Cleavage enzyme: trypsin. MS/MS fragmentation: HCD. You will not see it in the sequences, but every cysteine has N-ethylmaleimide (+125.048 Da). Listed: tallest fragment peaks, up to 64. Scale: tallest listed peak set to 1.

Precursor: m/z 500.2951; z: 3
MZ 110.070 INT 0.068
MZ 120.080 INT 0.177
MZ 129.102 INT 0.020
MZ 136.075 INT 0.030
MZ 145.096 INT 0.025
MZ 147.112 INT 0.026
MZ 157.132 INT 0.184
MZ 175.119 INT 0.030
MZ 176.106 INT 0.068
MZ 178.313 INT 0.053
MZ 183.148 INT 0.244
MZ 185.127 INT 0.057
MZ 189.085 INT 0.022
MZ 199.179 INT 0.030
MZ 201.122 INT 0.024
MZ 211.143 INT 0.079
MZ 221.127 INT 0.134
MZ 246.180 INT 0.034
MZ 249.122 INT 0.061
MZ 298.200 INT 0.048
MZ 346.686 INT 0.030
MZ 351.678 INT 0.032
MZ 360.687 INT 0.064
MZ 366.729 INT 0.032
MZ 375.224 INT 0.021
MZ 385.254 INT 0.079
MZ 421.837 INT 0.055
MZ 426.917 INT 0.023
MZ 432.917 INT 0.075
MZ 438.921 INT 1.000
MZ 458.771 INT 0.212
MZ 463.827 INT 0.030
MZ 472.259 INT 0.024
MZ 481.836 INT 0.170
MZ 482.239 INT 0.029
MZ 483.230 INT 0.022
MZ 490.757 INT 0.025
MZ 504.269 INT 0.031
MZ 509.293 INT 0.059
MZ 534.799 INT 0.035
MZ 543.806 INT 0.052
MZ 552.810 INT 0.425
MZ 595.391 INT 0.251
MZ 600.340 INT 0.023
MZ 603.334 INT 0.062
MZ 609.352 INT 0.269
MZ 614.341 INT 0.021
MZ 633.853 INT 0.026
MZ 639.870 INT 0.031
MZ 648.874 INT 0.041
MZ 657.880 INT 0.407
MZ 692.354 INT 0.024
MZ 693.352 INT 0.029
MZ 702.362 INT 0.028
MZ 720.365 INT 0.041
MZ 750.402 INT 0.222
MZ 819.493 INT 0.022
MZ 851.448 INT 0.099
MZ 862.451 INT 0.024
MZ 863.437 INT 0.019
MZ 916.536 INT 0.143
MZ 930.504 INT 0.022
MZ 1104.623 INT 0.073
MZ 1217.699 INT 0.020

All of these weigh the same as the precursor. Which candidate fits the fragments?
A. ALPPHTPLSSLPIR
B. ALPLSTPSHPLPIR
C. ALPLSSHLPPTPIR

Result: B, ALPLSTPSHPLPIR. Matched b and y ion counts: 6 for A, 14 for B and 11 for C.

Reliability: 99%
Labelled peaks: y1 175.12; y3 385.25; y5 595.39; y5++ 298.20; y6++ 366.73; y8 916.54; y8++ 458.77; y9++ 509.29; y10 1104.62; y10++ 552.81; y11 1217.70; y11++ 609.35; y12++ 657.88; y12+++ 438.92; b2 185.13; y10-H2O++ 543.81; y12-H2O++ 648.87; a2 157.13; int(LP-CO) 183.15; int(ST) 189.09; int(LS) 201.12; int(LP) 211.14; imm H 110.07